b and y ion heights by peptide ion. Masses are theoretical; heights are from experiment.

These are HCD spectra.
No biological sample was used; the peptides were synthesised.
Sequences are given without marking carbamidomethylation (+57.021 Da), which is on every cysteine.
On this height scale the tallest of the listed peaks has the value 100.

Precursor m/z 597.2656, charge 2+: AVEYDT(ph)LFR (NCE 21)
[171.113,72] <b2>
[175.119,12] <y1>
[300.155,30] <b3>
[322.187,17] <y2>
[435.271,4] <y3>
[463.219,10] <b4>
[512.213,49] <y7²⁺>
[561.747,9] <y8²⁺>
[578.246,5] <b5>
[616.285,9] <y4>
[731.312,29] <y5>
[894.376,75] <y6>
[1023.418,100] <y7>

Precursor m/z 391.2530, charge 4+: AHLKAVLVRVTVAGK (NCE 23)
[147.113,12] <y1>
[204.134,6] <y2>
[209.103,25] <b2>
[275.171,12] <y3>
[310.698,12] <b6²⁺>
[322.187,6] <b3>
[415.266,44] <y8²⁺>
[451.970,38] <y13³⁺>
[471.808,100] <y9²⁺>
[497.656,25] <y14³⁺>
[521.343,31] <y10²⁺>
[556.861,25] <y11²⁺>
[594.882,12] <b11²⁺>
[644.417,19] <b12²⁺>

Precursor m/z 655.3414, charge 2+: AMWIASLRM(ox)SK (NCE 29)
[147.113,8] <y1>
[203.085,15] <b2>
[234.145,4] <y2>
[381.180,4] <y3>
[389.164,70] <b3>
[404.721,6] <y7²⁺>
[461.263,16] <y8²⁺>
[502.248,15] <b4>
[537.281,9] <y4>
[554.303,76] <y9²⁺>
[573.285,5] <b5>
[619.823,16] <y10²⁺>
[650.365,7] <y5>
[737.397,36] <y6>
[808.435,100] <y7>
[921.519,40] <y8>
[929.503,4] <b8>
[1107.598,21] <y9>
[1163.570,3] <b10>

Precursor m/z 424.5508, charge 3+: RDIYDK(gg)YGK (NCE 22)
[147.113,9] <y1>
[204.134,40] <y2>
[272.135,17] <b2>
[274.645,3] <b4²⁺>
[305.171,10] <y4²⁺>
[362.685,11] <y5²⁺>
[367.198,76] <y3>
[385.219,100] <b3>
[444.217,9] <y6²⁺>
[453.227,17] <b6²⁺>
[500.759,4] <y7²⁺>
[534.759,6] <b7²⁺>
[548.283,40] <b4>
[563.270,3] <b8²⁺>
[609.336,30] <y4>
[663.310,34] <b5>
[724.362,52] <y5>
[887.426,3] <y6>
[905.448,4] <b6>

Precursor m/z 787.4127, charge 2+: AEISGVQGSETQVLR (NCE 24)
[175.119,11] <y1>
[201.087,32] <b2>
[288.203,15] <y2>
[314.171,20] <b3>
[387.271,10] <y3>
[401.203,17] <b4>
[458.225,13] <b5>
[509.270,8] <y9²⁺>
[515.330,7] <y4>
[557.293,38] <b6>
[558.804,3] <y10²⁺>
[587.315,4] <y11²⁺>
[616.378,14] <y5>
[630.831,27] <y12²⁺>
[685.352,18] <b7>
[687.373,39] <y13²⁺>
[742.373,5] <b8>
[745.420,13] <y6>
[751.894,2] <y14²⁺>
[829.405,3] <b9>
[832.452,19] <y7>
[889.474,95] <y8>
[958.448,2] <b10>
[1017.532,100] <y9>
[1059.495,2] <b11>
[1116.601,15] <y10>
[1173.622,36] <y11>
[1187.554,2] <b12>
[1260.654,37] <y12>
[1286.622,3] <b13>
[1373.738,4] <y13>
[1399.706,2] <b14>

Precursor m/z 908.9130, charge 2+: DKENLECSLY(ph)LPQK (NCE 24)
[147.113,7] <y1>
[244.129,9] <b2>
[275.171,6] <y2>
[372.224,100] <y3>
[373.172,8] <b3>
[485.308,29] <y4>
[487.215,4] <b4>
[600.299,7] <b5>
[728.338,22] <y5>
[729.341,24] <b6>
[851.400,38] <y13²⁺>
[889.372,8] <b7>
[928.454,22] <y7>
[1088.485,31] <y8>
[1089.488,15] <b9>
[1217.527,33] <y9>
[1330.611,6] <y10>
[1332.518,25] <b10>
[1444.654,17] <y11>
[1445.602,69] <b11>
[1573.697,6] <y12>
[1670.713,7] <b13>

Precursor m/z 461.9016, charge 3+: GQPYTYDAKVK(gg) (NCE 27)
[186.087,93] <b2>
[261.156,20] <y1>
[280.182,4] <y4²⁺>
[283.140,1] <b3>
[360.224,17] <y2>
[419.227,3] <y6²⁺>
[469.751,3] <y7²⁺>
[488.319,14] <y3>
[547.251,2] <b5>
[551.282,5] <y8²⁺>
[559.356,34] <y4>
[599.809,100] <y9²⁺>
[674.383,33] <y5>
[837.446,36] <y6>
[938.494,83] <y7>
[1101.557,21] <y8>

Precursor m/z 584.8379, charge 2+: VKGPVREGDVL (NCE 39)
[132.102,7] <y1>
[228.171,8] <b2>
[231.170,2] <y2>
[285.192,2] <b3>
[442.745,1] <y8²⁺>
[469.756,6] <b9²⁺>
[535.304,9] <y10²⁺>
[688.362,3] <y6>
[787.431,1] <y7>
[884.484,17] <y8>
[938.505,14] <b9>
[941.505,100] <y9>
[1037.574,1] <b10>
[1069.600,4] <y10>

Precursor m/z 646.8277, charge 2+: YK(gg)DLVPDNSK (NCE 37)
[147.113,5] <y1>
[234.145,9] <y2>
[330.172,2] <y6²⁺>
[348.188,17] <y3>
[406.208,4] <b2>
[463.215,7] <y4>
[521.235,7] <b3>
[560.267,100] <y5>
[634.320,3] <b4>
[659.336,12] <y6>
[733.388,4] <b5>
[772.420,5] <y7>
[887.447,14] <y8>
[1129.585,1] <y9>

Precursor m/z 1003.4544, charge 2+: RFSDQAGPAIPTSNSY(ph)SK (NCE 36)
[147.113,8] <y1>
[234.145,19] <y2>
[391.209,4] <b3>
[477.174,26] <y3>
[506.236,55] <b4>
[564.207,30] <y4>
[634.294,4] <b5>
[678.249,12] <y5>
[705.331,9] <b6>
[762.353,18] <b7>
[765.281,18] <y6>
[866.329,5] <y7>
[930.443,46] <b9>
[963.382,71] <y8>
[1043.527,100] <b10>
[1076.466,4] <y9>
[1241.627,3] <b12>
[1244.556,3] <y11>